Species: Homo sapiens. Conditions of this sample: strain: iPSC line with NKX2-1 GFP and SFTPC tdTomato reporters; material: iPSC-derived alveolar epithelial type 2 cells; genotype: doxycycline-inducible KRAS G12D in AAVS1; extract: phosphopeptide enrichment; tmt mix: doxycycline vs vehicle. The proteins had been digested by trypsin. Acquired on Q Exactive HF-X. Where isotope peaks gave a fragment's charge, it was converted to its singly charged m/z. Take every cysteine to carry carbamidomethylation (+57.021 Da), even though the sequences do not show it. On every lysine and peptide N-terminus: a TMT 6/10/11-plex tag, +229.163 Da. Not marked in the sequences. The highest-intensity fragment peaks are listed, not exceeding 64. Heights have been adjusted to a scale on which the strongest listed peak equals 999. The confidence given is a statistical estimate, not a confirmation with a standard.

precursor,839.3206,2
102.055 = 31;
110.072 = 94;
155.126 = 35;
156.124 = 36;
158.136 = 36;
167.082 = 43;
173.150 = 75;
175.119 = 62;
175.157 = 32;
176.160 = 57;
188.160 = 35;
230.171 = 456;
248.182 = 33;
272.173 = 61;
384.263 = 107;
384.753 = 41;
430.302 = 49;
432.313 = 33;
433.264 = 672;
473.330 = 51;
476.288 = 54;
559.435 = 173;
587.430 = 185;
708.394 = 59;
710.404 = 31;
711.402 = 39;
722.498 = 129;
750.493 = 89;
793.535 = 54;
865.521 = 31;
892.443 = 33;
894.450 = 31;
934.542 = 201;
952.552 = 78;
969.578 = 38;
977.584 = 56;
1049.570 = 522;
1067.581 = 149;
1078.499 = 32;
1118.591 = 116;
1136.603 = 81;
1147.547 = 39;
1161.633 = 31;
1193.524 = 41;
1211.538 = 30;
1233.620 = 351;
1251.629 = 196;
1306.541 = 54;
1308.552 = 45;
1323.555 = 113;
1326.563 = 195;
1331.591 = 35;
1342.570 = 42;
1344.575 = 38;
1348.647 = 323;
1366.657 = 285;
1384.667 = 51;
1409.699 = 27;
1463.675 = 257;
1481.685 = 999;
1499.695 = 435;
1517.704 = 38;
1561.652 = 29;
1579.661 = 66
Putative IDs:
- KYDS(ph)DS(ph)DDD	99%
PTMs: phosphorylation on S4 and phosphorylation on S6; Molecular formula: C57[13C]8H100N12[15N]2O33P2; Calculated mass: 1676.6262 Da; Source protein: Thioredoxin domain-containing protein 9 (TXNDC9, O14530); Position in protein: 218-226; Protein's organism: Homo sapiens; Measured neutral mass: 1676.627 Da; Stretches of unproven order: S4-D5, S6-D9
Labelled peaks:
230.171  tag ion
559.435  a1
587.430  b1
722.498  a2
750.493  b2
865.521  b3
934.542  b4-H3PO4
1049.570  b5-H3PO4
1147.547  b5
1331.591  b7-H3PO4